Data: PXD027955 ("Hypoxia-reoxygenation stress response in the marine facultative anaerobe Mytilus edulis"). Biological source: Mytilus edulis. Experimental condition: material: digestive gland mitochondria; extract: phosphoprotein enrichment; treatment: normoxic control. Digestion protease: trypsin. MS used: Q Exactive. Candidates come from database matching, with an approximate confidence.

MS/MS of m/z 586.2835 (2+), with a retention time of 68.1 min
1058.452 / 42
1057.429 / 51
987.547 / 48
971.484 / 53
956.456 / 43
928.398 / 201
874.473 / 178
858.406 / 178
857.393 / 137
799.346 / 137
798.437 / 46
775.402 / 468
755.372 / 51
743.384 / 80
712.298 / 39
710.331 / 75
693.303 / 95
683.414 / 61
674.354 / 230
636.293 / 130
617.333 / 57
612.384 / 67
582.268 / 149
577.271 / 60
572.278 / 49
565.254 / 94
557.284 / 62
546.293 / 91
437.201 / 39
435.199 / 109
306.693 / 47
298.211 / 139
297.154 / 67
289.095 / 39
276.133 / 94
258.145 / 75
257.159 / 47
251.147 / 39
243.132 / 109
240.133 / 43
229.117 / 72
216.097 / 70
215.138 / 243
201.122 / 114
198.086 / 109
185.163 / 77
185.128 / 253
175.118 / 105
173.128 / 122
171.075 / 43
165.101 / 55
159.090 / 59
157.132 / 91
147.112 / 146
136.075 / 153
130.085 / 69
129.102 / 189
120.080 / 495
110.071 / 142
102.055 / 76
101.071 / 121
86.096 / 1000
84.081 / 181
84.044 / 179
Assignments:
mz,ion
147.11,y1
435.20,y3
582.27,y4
710.33,y5
857.39,y6
956.46,y7
216.10,b2
129.10,y1-H2O
130.09,y1-NH3
257.16,y2-H2O
258.15,y2-NH3
693.30,y5-NH3
198.09,b2-H2O
297.15,b3-H2O
572.28,b5-H2O
101.07,a1
577.27,parent-H2O++
84.04,immonium Q-NH3
84.08,immonium K-NH3
120.08,immonium F
ID: QSVFQFC(cam)QK
ID confidence: 99%
PTMs: carbamidomethylation on C7 | Formula: C52H78N14O15S | Monoisotopic mass: 1170.5492 Da | Error: +2.8 ppm | Matched intensity: 31% | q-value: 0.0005 | Protein: Isovaleryl-CoA dehydrogenase, mitochondrial (MEDL_60500, A0A8S3V1L6) | Taxon: Mytilus edulis